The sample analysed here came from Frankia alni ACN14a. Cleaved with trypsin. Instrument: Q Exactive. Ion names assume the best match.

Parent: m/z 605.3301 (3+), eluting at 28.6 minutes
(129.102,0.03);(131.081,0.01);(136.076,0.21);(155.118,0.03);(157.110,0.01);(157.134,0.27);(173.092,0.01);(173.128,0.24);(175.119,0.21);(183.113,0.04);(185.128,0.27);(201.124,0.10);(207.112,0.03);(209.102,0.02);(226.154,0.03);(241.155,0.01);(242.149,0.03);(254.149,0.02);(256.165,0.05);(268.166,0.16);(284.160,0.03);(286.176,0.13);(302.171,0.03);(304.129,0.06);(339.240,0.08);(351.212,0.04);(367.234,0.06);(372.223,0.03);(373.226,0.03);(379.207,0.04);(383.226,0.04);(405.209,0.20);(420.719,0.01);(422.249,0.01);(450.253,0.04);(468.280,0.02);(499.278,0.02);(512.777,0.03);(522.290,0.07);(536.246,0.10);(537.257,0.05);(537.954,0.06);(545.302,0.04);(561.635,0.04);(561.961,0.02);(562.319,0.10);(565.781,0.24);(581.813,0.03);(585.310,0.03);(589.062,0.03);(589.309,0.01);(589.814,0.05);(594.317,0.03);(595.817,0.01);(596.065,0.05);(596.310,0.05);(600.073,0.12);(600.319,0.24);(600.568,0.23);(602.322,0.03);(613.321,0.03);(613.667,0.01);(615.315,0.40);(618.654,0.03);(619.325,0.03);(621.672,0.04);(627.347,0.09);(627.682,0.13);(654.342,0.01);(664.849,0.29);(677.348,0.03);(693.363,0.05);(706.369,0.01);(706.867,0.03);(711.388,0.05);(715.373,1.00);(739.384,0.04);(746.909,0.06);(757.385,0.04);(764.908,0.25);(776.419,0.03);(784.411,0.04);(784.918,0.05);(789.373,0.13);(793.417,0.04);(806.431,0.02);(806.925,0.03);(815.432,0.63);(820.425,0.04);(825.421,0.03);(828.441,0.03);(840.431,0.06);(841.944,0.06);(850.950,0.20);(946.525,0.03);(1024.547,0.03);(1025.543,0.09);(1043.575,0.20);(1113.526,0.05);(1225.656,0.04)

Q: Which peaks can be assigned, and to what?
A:
| m/z | ion |
|---|---|
| 157.110 | y1-H2O |
| 157.134 | a2 |
| 173.092 | AT internal |
| 173.128 | TV-CO internal |
| 175.119 | y1 |
| 183.113 | TV-H2O internal |
| 185.128 | b2 |
| 201.124 | TV internal |
| 256.165 | VVG internal |
| 268.166 | b3-H2O |
| 284.160 | TVT-H2O internal |
| 286.176 | b3 |
| 302.171 | TVT internal |
| 367.234 | b4-H2O |
| 405.209 | y3 |
| 468.280 | b5-H2O |
| 565.781 | y10^2 |
| 615.315 | y11^2 |
| 664.849 | y12^2 |
| 706.369 | y13-H2O^2 |
| 706.867 | y13-NH3^2 |
| 715.373 | y13^2 |
| 746.909 | b15-H2O^2 |
| 764.908 | y14^2 |
| 789.373 | y7 |
| 806.431 | y15-H2O^2 |
| 806.925 | y15-NH3^2 |
| 815.432 | y15^2 |
| 841.944 | y16-H2O^2 |
| 850.950 | y16^2 |
| 1113.526 | y10-NH3 |

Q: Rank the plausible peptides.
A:
1. LATVTVVGQRPATDTER [confident, 99%]

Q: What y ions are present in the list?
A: y1, y3, y7, y10, y11, y12, y13, y14, y15 and y16.

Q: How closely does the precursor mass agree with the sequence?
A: Referenced to the computed m/z of 605.3304, the error is -0.5 ppm.